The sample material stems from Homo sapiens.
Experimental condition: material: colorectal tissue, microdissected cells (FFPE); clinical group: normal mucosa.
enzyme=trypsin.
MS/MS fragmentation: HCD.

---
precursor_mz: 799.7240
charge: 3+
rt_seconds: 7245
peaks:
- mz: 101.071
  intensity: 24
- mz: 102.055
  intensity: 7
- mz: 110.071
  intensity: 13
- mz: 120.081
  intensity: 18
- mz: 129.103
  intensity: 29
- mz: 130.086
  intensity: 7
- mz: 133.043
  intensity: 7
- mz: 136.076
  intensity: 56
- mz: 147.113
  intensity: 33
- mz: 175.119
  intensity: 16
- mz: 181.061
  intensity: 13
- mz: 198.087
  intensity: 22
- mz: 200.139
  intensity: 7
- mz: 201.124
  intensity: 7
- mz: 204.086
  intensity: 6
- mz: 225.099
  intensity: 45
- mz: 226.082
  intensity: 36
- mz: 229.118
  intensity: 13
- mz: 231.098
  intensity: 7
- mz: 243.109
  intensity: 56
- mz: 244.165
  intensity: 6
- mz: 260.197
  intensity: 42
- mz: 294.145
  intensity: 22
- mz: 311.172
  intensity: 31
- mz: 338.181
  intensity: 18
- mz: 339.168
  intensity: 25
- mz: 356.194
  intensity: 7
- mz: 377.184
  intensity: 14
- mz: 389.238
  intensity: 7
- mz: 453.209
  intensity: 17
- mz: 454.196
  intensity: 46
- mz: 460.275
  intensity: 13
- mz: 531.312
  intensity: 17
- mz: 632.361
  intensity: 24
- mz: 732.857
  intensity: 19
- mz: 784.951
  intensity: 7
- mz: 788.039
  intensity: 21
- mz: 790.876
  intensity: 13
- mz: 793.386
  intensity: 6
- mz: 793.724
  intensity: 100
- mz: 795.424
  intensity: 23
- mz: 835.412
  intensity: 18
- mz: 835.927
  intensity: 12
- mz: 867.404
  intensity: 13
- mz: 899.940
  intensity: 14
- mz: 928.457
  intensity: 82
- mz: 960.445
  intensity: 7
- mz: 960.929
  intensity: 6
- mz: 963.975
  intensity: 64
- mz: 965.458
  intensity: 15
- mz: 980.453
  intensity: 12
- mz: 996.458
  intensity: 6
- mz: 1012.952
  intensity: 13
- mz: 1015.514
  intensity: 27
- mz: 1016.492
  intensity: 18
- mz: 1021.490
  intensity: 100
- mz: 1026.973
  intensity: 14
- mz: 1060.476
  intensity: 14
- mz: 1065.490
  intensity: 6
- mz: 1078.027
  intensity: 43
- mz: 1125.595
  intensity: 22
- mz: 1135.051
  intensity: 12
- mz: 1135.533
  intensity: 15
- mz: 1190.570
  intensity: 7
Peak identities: 101.071 (a1), 102.055 (imm. E), 129.103 (y1-18), 130.086 (y1-17), 133.043 (imm. C(cam)), 136.076 (imm. Y), 147.113 (y1), 201.124 (internal ID-28), 225.099 (b2-18), 226.082 (b2-17), 229.118 (internal ID), 243.109 (b2), 260.197 (y2), 338.181 (b3-18), 339.168 (b3-17), 356.194 (b3), 389.238 (y3), 453.209 (b4-18), 454.196 (b4-17), 460.275 (y4), 531.312 (y5), 632.361 (y6), 793.724 (precursor-18^3+), 795.424 (y7), 835.412 (y14^2+), 867.404 (b8-17), 899.940 (y15^2+), 928.457 (y16^2+), 960.445 (b17-18^2+), 960.929 (b17-17^2+), 963.975 (y17^2+), 996.458 (b18-17^2+), 1015.514 (y9), 1021.490 (y18^2+), 1060.476 (b19-18^2+), 1078.027 (y19^2+), 1135.051 (y20^2+)
Best hit: QNIDAGERPC(cam)LQGYYTAAELK, very strong
Explained intensity: 74%
Protein match: Polypeptide N-acetylgalactosaminyltransferase 3 (GALNT3, Q14435)
Location: 88-108
Residues whose order the peaks leave open: R8-Q12, G13-Y14